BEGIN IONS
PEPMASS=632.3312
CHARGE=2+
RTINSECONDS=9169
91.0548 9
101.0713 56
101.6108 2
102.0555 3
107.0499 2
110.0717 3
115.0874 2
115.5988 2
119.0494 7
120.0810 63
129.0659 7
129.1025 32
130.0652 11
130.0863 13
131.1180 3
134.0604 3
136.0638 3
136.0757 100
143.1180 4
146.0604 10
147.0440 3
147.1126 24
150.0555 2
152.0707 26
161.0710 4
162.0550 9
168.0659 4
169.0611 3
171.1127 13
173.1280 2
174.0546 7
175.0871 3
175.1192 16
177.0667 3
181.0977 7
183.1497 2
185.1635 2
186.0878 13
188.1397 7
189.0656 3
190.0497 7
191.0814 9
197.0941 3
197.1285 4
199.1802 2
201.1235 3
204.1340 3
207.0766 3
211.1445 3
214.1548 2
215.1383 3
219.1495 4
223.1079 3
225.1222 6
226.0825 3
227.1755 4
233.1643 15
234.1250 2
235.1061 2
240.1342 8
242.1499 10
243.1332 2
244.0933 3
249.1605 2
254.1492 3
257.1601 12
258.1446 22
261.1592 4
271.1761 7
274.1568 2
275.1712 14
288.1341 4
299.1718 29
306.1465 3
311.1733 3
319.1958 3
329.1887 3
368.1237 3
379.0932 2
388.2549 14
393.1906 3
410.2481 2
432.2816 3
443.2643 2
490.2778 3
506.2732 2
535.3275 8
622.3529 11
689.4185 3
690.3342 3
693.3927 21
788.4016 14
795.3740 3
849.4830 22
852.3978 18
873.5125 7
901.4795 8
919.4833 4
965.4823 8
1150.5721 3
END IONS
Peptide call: LGQLGSW[Oxidation]LAM[Oxidation]R
Confidence: tentative
Measured neutral mass: 1262.648 Da
Peak assignments: Imm-Q at 101.0713, a2 at 143.1180, b2 at 171.1127, y1 at 175.1192, a3 at 271.1761, b3 at 299.1718, y3 at 393.1906, y4 at 506.2732, y7-CH4SO at 788.4016, y6 at 795.3740, y7 at 852.3978, y8 at 965.4823, y10 at 1150.5721

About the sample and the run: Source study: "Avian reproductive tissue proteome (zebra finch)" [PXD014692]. This one is from Taeniopygia guttata. Gonads dounced in RIPA buffer, 150 µg protein run on NuPAGE gel, 4 molecular-weight fractions per sample, in-gel trypsin digestion, StageTip desalting; EASY-nLC 1200 C18 215-min gradient, Q Exactive HF Top20 DDA, MaxQuant LFQ. Sample details: run type: fraction series; extract: RIPA buffer protein extract, SDS-PAGE in-gel tryptic digest. Digestion enzyme: trypsin. Fragmentation mode: HCD.